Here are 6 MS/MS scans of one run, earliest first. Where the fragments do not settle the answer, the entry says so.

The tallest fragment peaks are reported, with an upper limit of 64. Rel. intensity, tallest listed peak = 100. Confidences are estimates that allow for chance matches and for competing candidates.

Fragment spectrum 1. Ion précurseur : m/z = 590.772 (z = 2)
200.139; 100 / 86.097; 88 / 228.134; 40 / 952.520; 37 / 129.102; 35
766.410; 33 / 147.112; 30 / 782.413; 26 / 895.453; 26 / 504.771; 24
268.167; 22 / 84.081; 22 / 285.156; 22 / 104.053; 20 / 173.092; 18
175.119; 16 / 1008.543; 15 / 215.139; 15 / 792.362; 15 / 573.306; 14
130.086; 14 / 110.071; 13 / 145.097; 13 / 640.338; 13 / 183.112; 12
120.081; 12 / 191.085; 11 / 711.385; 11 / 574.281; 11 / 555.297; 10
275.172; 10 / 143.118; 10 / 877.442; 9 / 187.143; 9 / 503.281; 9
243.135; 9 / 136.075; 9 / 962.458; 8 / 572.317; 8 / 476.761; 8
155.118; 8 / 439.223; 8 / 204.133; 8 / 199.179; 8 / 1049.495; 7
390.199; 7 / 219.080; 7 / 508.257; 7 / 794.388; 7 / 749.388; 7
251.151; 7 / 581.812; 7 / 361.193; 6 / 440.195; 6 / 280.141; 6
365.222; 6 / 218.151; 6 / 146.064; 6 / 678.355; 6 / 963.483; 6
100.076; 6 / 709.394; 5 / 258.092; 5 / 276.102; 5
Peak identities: y1 147.112, y6 792.362, y8 962.458, y9 1049.495, b2 219.080, b3 276.102, y1-H2O 129.102, y1-NH3 130.086, b3-H2O 258.092, a2 191.085, imm K-NH3 84.081, imm L/I 86.097, imm M 104.053
Possible identities: {"MSGIEQNME(+14.02)K": "35%", "MSGIE(+14.02)QNMEK": "35%", "something unlisted": "30%"}

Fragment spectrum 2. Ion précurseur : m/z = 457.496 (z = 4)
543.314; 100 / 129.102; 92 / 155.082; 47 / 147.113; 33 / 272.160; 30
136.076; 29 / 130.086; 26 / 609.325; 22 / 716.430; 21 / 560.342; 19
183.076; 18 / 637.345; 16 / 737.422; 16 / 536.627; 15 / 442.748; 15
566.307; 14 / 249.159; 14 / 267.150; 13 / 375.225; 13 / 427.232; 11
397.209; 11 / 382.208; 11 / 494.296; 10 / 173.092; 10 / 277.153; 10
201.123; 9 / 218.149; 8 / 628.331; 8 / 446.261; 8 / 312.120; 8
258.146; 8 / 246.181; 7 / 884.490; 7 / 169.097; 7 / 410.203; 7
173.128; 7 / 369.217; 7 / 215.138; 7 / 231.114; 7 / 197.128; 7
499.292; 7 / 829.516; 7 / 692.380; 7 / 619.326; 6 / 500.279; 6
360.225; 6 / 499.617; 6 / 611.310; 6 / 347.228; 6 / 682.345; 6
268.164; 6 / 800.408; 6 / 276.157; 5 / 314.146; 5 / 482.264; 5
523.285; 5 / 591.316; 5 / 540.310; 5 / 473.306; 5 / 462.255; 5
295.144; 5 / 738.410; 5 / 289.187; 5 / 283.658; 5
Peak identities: y1 147.113, y2 246.181, y3 347.228, y4 494.296, y5 609.325, y6 737.422, y6²⁺ 369.217, y7 884.490, y7²⁺ 442.748, y8²⁺ 499.292, y10²⁺ 628.331, y11²⁺ 692.380, y12³⁺ 499.617, y14³⁺ 566.307, y1-H2O 129.102, y1-NH3 130.086, y5-H2O 591.316, y10-H2O²⁺ 619.326, b2-H2O 183.076, b3-H2O 312.120, b5-H2O²⁺ 277.153, b6-H2O 682.345, a2 173.092
Possible identities: {"EAELKEELFKDFTVK selected as M+1": "99%"}
Calculated mass: 1824.9509 Da | Matched intensity: 40% | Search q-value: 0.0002

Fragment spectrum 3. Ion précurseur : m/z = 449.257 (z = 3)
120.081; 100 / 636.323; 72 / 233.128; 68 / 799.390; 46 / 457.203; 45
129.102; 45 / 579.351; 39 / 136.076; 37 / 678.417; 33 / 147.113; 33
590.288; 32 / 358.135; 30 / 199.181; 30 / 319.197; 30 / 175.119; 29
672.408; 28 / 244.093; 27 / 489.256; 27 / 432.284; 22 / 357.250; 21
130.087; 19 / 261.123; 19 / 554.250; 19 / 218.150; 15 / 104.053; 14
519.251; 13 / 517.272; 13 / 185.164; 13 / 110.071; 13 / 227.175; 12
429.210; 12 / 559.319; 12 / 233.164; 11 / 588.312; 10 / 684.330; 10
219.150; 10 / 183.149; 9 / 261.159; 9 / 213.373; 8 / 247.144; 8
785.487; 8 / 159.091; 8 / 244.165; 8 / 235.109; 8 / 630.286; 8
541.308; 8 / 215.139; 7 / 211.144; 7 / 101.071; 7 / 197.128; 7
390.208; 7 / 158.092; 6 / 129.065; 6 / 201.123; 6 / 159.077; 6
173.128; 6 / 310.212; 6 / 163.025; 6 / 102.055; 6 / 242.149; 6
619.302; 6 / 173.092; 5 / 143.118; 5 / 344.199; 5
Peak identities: y1 147.113, y2 218.150, y3 319.197, y4 432.284, y5 579.351, y6 678.417, b2 244.093, b3 358.135, b4 457.203, y1-H2O 129.102, y1-NH3 130.087, y2-NH3 201.123, a4 429.210, VPI internal 310.212, imm E 102.055, imm F 120.081
Possible identities: {"NENVPIVFLTAK selected as M+1": "99%"}
Calculated mass: 1343.7449 Da | Matched intensity: 39% | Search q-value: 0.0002

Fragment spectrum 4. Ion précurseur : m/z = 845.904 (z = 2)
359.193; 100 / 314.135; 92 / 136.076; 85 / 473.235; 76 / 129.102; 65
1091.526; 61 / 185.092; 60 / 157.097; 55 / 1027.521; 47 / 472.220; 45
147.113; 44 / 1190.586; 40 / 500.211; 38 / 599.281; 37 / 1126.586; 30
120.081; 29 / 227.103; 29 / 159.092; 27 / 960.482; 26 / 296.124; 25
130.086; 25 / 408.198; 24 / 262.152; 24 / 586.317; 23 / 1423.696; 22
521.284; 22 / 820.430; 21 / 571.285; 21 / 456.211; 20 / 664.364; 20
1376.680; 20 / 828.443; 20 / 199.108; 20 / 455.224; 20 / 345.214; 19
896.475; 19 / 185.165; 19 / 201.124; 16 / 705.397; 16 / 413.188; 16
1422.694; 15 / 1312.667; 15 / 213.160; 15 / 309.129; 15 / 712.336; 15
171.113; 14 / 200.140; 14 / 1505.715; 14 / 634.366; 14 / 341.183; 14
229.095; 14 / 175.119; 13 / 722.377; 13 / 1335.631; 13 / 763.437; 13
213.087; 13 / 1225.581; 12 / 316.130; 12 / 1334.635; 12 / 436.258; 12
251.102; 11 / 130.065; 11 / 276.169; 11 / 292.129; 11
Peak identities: y1 147.113, y3 359.193, y4 473.235, y5 586.317, y8 960.482, y9 1091.526, y10 1190.586, y11 1376.680, y12 1505.715, b2 185.092, b3 314.135, b4 500.211, b5 599.281, y1-H2O 129.102, y1-NH3 130.086, y3-H2O 341.183, y4-H2O 455.224, y4-NH3 456.211, y9-CH4SO 1027.521, y10-CH4SO 1126.586, y11-CH4SO 1312.667, b3-H2O 296.124, a2 157.097, a4 472.220, a5 571.285, PE-CO internal 199.108, PD internal 213.087, PE internal 227.103, EW internal 316.130, imm W 159.092
Possible identities: {"SPEWVMNM(+15.99)IINPDK selected as M+1": "99%"}
Calculated mass: 1688.7902 Da | Matched intensity: 64% | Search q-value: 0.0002

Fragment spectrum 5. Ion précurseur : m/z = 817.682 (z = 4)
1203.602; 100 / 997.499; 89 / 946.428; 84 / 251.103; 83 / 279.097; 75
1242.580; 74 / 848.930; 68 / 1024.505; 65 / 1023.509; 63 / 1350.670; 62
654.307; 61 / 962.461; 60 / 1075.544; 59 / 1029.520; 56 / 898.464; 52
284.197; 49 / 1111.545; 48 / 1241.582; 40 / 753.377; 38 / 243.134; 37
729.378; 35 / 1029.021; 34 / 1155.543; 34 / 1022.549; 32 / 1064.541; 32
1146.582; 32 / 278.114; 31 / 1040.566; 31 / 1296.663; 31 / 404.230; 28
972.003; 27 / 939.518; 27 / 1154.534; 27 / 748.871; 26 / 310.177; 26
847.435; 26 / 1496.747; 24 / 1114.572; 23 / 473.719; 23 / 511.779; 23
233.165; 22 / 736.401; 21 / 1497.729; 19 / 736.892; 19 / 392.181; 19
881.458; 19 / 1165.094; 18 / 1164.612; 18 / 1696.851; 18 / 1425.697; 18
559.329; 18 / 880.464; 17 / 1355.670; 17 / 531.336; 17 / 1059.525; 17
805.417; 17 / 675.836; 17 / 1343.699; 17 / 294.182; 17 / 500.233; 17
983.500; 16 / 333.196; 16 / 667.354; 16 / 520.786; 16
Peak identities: y2 310.177, y5 654.307, y6 753.377, y8 997.499, y9 1111.545, y11 1296.663, y12 1425.697, y13 1496.747, y13²⁺ 748.871, y14²⁺ 805.417, y15 1696.851, y15²⁺ 848.930, y16²⁺ 898.464, y17²⁺ 972.003, y18²⁺ 1029.021, y19²⁺ 1064.541, y21²⁺ 1164.612, y24³⁺ 880.464, b2 243.134, b4 500.233, b6 729.378, b8 939.518, b9 1040.566, b9²⁺ 520.786, b13²⁺ 736.401, b9-H2O 1022.549, b9-H2O²⁺ 511.779, y18²⁺+i 1029.520
Possible identities: {"LEQEKTPITVANFVSLAEGKNPFVSEQYK selected as M+1": "95%"}
Calculated mass: 3265.6871 Da | Matched intensity: 42% | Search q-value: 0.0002

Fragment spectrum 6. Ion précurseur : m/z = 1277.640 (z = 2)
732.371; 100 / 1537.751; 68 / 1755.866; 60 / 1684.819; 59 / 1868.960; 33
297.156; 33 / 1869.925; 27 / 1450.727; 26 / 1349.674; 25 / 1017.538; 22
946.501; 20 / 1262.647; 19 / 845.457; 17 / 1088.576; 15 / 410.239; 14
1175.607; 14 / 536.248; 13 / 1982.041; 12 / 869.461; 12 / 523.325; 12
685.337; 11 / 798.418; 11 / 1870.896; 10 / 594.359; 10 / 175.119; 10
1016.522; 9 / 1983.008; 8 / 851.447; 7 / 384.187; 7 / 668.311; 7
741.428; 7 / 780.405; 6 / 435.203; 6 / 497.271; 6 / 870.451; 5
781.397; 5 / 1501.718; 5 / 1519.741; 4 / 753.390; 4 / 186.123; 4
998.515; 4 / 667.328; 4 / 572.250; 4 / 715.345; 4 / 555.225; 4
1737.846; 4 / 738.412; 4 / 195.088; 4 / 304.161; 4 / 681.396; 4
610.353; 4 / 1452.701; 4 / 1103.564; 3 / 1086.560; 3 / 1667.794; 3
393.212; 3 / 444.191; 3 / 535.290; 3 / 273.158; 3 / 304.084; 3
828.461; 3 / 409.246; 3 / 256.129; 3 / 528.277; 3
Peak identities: y1 175.119, y2 304.161, y3 435.203, y4 536.248, y6 732.371, y7 845.457, y8 946.501, y9 1017.538, y10 1088.576, y11 1175.607, y12 1262.647, y13 1349.674, y14 1450.727, y15 1537.751, y16 1684.819, y17 1755.866, y18 1868.960, y19 1982.041, b5 444.191, b6 572.250, b7 685.337, b8 798.418, b9 869.461, b10 1016.522, b11 1103.564, y6-NH3 715.345, y15-H2O 1519.741, y16-NH3 1667.794, y17-H2O 1737.846, b6-NH3 555.225, b7-H2O 667.328, b7-NH3 668.311, b8-H2O 780.405, b8-NH3 781.397, b9-H2O 851.447, b10-H2O 998.515, SPA internal 256.129, PAQ internal 297.156, SPAQ internal 384.187, PAQL internal 410.239, PAQLL internal 523.325, PAQLLA internal 594.359
Possible identities: {"GMSPAQLLAFSTSSSAATLPVTMER selected as M+1": "99%"}
Calculated mass: 2552.2615 Da | Matched intensity: 86% | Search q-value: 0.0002

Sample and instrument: Sample from Maribacter sp. MAR_2009_72. Conditions of this sample: strain: MAR_2009_72 (DSM 29384); material: cells; medium: HaHa_100V with 0.3 g/L casamino acids; treatment: galactose; dose: 2 g/L; time: harvest at OD600 0.25. The peptides come from proteins digested with trypsin. Fragmentation: HCD; instrument: Q Exactive HF.